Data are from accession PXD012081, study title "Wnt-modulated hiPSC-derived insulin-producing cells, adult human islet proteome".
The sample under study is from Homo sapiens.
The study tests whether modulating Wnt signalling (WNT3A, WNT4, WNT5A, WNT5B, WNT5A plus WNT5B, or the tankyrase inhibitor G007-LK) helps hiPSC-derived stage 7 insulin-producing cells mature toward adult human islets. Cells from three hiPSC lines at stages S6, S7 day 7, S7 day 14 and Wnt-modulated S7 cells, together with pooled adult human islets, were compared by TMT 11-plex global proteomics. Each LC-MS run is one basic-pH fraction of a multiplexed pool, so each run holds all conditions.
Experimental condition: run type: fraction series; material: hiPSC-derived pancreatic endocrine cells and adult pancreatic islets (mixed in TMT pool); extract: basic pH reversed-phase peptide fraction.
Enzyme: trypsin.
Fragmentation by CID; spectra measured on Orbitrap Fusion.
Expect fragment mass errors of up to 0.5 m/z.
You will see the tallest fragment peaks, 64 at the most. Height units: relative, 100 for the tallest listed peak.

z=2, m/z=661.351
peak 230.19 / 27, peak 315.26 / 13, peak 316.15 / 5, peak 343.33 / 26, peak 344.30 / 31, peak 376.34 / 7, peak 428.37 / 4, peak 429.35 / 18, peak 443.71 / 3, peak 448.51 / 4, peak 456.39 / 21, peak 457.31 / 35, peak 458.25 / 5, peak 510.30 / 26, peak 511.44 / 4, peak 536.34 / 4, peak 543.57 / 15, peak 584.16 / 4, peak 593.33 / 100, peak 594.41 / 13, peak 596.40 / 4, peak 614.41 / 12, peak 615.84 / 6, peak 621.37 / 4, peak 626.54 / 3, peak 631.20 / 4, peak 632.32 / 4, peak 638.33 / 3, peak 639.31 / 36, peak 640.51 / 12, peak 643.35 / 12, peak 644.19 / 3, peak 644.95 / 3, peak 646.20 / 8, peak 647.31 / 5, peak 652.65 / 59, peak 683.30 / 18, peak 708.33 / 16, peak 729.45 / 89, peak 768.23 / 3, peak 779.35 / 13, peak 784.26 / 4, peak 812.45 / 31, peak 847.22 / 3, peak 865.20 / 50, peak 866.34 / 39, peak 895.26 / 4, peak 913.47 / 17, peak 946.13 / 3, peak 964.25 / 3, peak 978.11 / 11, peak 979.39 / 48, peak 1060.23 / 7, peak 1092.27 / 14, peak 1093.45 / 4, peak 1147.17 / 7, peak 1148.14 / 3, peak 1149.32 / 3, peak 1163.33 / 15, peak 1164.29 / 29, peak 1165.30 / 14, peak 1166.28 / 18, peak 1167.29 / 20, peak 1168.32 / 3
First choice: [+229.1629]-NLPEETFSR [99%]
Mods: a TMT 6/10/11-plex tag on the N-terminus | Chemical formula: C55[13C]4H93N14[15N]O19 | Theoretical neutral mass: 1320.6877 Da | Backbone bonds with an ion: 6 of 8 | Organism: Homo sapiens | Order not shown by the fragments: F7-R9
Peak identities: 510.30 y4+; 639.31 y5+; 768.23 y6+; 344.30 b1+; 457.31 b2+; 683.30 b4+; 812.45 b5+; 913.47 b6+; 621.37 y5-H2O+; 536.34 b3-H2O+; 429.35 a2+; 652.65 p-H2O++; 458.25 b2+ iso1; 511.44 y4+ iso1